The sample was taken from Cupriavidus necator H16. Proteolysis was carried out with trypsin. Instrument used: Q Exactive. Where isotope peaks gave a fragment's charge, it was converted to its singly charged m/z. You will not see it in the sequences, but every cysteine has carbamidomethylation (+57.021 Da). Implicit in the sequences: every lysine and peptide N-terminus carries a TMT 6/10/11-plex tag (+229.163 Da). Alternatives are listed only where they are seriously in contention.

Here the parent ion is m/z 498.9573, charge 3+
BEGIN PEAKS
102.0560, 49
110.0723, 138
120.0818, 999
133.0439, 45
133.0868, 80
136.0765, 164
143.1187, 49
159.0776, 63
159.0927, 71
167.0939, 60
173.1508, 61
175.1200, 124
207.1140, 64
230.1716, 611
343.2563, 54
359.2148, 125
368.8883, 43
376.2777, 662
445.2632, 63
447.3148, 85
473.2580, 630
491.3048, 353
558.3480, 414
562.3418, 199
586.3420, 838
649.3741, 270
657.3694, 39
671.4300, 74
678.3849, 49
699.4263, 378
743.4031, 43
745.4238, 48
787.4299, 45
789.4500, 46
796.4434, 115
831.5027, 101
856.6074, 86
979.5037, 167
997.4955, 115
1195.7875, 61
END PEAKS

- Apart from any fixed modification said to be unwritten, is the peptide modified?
  No, none.

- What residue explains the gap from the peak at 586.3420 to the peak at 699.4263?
  The step is 113.0843; leucine or isoleucine (L/I) has residue mass 113.0841 and matches it.

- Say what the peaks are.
  E immonium 102.0560 | F immonium 120.0818 | int. SA 159.0776 | cleaved tag 230.1716 | b1+ 359.2148 | y1+ 376.2777 | a2+ 445.2632 | b2+ 473.2580 | y2+ 491.3048 | a3+ 558.3480 | y3+ 562.3418 | b3+ 586.3420 | y4+ 649.3741 | a4+ 671.4300 | b4+ 699.4263 | y5+ 796.4434

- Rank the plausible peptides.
  ENLLFSADK
Estimated confidence: 99%